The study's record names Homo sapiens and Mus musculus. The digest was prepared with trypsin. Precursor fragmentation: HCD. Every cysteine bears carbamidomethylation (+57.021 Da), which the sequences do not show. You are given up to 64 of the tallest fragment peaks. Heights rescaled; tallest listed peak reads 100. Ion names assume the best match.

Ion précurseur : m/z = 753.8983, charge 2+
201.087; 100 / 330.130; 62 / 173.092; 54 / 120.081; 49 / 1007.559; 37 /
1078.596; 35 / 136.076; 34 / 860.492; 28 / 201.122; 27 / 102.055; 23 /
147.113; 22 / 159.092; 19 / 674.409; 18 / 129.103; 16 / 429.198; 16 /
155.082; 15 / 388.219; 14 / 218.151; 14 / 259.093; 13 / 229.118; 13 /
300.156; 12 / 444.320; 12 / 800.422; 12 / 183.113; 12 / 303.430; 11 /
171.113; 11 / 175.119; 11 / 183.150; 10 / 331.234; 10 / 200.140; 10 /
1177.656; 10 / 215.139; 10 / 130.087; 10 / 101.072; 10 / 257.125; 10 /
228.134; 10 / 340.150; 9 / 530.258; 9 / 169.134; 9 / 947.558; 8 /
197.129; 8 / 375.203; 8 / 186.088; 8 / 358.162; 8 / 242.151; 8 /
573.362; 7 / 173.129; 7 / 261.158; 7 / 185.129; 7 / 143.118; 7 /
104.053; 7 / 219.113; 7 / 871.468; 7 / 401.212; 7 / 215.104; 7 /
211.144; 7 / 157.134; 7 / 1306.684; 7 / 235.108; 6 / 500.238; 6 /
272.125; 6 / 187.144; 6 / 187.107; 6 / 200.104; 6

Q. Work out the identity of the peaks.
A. 147.113 (y1+), 218.151 (y2+), 331.234 (y3+), 444.320 (y4+), 573.362 (y5+), 674.409 (y6+), 860.492 (y7+), 1007.559 (y8+), 1078.596 (y9+), 1177.656 (y10+), 201.087 (b2+), 330.130 (b3+), 429.198 (b4+), 500.238 (b5+), 129.103 (y1-H2O+), 130.087 (y1-NH3+), 200.140 (y2-H2O+), 201.122 (y2-NH3+), 173.092 (a2+), 143.118 (internal VA-CO), 157.134 (internal LA-CO), 171.113 (internal VA), 185.129 (internal LA), 219.113 (internal AF), 229.118 (internal EV), 259.093 (internal EE), 300.156 (internal EVA), 340.150 (internal EEV-H2O), 358.162 (internal EEV), 530.258 (internal WTEL), 102.055 (immonium E), 120.081 (immonium F), 159.092 (immonium W)

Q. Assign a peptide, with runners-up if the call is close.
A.
1) AEEVAFWTELLAK (prob. 0.99)